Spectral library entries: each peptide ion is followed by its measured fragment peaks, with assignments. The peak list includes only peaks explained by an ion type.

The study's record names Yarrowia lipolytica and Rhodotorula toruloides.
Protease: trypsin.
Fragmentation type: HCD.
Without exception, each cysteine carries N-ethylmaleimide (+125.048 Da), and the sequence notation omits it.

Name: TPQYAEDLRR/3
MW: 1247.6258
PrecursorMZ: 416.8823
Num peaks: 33
136.075 6 Y immonium
171.112 12 a2
175.118 20 y1
198.122 4 internal PQ-CO
199.107 6 b2
207.112 5 internal YA-CO
214.142 4 y3-NH3++
222.655 100 y3++
226.118 15 internal PQ
235.107 3 internal YA
280.168 8 y4++
309.154 3 b3-H2O
344.690 3 y5++
380.208 19 y6++
383.199 68 y9+++
389.181 4 internal PQY
410.878 4 parent-H2O+++
427.277 3 y3-NH3
444.304 6 y3
453.226 2 y7-NH3++
460.217 4 internal PQYA
461.740 72 y7++
479.175 3 internal YAED
516.764 18 y8-H2O++
517.256 43 y8-NH3++
525.769 70 y8++
542.307 4 y4-NH3
574.296 50 y9++
671.348 3 y5-NH3
704.288 10 internal PQYAED
742.383 5 y6-NH3
759.411 4 y6
805.342 2 b7
Chance of being right: 0.99

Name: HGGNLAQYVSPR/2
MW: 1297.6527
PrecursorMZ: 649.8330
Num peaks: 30
110.070 58 H immonium
136.075 7 Y immonium
167.092 4 a2
172.071 3 internal GN
175.119 5 y1
195.087 37 b2
234.097 4 b3-H2O
252.107 5 b3
255.143 4 y2-NH3
272.170 10 y2
285.154 8 internal GNL
359.202 14 y3
366.150 9 b4
451.243 8 a5
458.268 7 y4
479.234 11 b5
550.272 9 b6
621.334 18 y5
640.826 48 parent-H2O++
641.319 28 parent-NH3++
678.329 8 b7
749.391 16 y6
820.428 32 y7
841.389 5 b8
933.513 12 y8
940.456 9 b9
1027.483 5 b10
1047.555 12 y9
1104.577 50 y10
1161.599 100 y11
Chance of being right: 0.99

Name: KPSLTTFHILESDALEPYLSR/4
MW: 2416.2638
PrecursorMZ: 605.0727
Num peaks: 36
110.071 1 H immonium
136.075 3 Y immonium
175.118 2 y1
215.139 1 internal LT
226.154 2 b2
233.128 4 internal PY-CO
243.133 4 internal LE
261.123 2 internal PY
262.151 6 y2
318.179 42 y5++
375.235 11 y3
456.750 4 b8++
513.293 4 b9++
538.298 13 y4
569.835 5 b10++
618.326 2 y5-NH3
634.355 11 b11++
635.350 88 y5
668.867 3 b12-H2O++
677.870 4 b12++
726.380 7 b13-H2O++
735.384 56 b13++
746.383 6 y6-H2O
748.395 1 b20+++
761.897 8 b14-H2O++
764.392 13 y6
770.903 100 b14++
775.432 2 b7
818.440 3 b15-H2O++
827.444 29 b15++
877.470 1 y7
882.961 2 b16-H2O++
891.965 16 b16++
912.489 2 b8
1025.575 4 b9
1138.659 2 b10
Chance of being right: 0.99

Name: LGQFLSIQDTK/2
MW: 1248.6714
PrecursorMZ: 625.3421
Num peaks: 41
120.080 4 F immonium
129.102 5 y1-H2O
130.086 3 y1-NH3
143.117 3 a2
147.112 8 y1
171.112 12 b2
186.087 6 internal GQ
201.124 3 internal LS
233.164 3 internal FL-CO
248.160 20 y2
261.160 5 internal FL
271.176 7 a3
276.134 4 internal QF
299.171 42 b3
329.181 3 internal SIQ
333.155 10 internal GQF
363.187 13 y3
418.245 12 a4
429.214 3 b4-NH3
446.240 16 b4
473.235 3 y4-H2O
474.220 5 y4-NH3
491.246 20 y4
531.286 32 y9-H2O++
540.289 4 y9++
542.299 4 b5-NH3
559.322 15 b5
604.330 20 y5
616.335 5 parent-H2O++
616.827 5 parent-NH3++
628.347 4 b6-H2O
673.351 3 y6-H2O
691.363 100 y6
786.432 3 y7-H2O
804.446 76 y7
933.498 4 y8-H2O
951.514 89 y8
1062.544 7 y9-NH3
1079.578 6 y9
1119.562 6 y10-NH3
1136.595 35 y10
Chance of being right: 0.99